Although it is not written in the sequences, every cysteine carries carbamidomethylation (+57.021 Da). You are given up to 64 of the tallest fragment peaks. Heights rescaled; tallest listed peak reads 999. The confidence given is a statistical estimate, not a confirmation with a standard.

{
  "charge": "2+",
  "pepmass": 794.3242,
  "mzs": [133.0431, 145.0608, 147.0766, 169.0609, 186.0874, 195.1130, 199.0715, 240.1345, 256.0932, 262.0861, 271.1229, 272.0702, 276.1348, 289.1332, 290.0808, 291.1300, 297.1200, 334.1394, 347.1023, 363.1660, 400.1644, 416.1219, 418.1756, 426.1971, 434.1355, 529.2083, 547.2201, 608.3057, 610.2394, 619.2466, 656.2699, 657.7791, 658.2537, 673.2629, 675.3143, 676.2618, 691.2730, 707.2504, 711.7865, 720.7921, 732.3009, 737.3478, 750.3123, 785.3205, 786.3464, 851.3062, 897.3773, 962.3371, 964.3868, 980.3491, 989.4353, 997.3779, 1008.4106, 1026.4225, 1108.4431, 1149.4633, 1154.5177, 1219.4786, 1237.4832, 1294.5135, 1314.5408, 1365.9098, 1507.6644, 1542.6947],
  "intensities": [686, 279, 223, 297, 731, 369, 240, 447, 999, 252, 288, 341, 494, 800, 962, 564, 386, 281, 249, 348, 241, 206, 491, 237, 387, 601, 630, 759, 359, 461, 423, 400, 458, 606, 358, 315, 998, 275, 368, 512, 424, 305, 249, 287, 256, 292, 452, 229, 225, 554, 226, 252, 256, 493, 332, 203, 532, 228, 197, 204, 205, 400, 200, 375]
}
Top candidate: GSECKECEKEGQF (confidence 99%)
Mods: only the fixed ones; Chemical formula: C63H98N18O26S2; Monoisotopic mass: 1586.6341 Da; Precursor neutral mass: 1586.634 Da
Identified fragments:
  608.3057 y5
  737.3478 y6 +E
  897.3773 y7 +C
  1026.4225 y8 +E
  1154.5177 y9 +K
  1314.5408 y10 +C
  657.7791 y10++
  145.0608 b2 +GS
  434.1355 b4 +EC
  691.2730 b6 +KE
  851.3062 b7 +C
  980.3491 b8 +E
  1108.4431 b9 +K
  1237.4832 b10 +E
  619.2466 b10++
  1294.5135 b11 +G
  711.7865 b12++ +Q
  276.1348 y2-H2O
  334.1394 y3-NH3
  1008.4106 y8-H2O
  256.0932 b3-H2O
  416.1219 b4-H2O
  673.2629 b6-H2O
  962.3371 b8-H2O
  1219.4786 b10-H2O
  610.2394 b10-H2O++
  785.3205 p-H2O++
  186.0874 internal GQ
  262.0861 internal EC-CO
  272.0702 internal EC-H2O
  289.1332 internal CK
  290.0808 internal EC
  400.1644 internal ECK-H2O
  418.1756 internal ECK
  547.2201 internal ECKE
  133.0431 imm(C(cam))

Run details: The sample was prepared from Caenorhabditis elegans. Recorded for this sample: strain: syp-4::ha(ie29); gfp::cosa-1(meIs8); genotype: HA-tagged SYP-4, GFP-tagged COSA-1; material: meiotic nuclei from germline; time: young adult (48 hours after L1); medium: peptone-enriched nematode growth medium with E. coli OP50; treatment: bait: anti-HA antibody (SYP-4::HA); extract: anti-HA immunoprecipitation, in-gel digestion. The peptides result from digestion with chymotrypsin.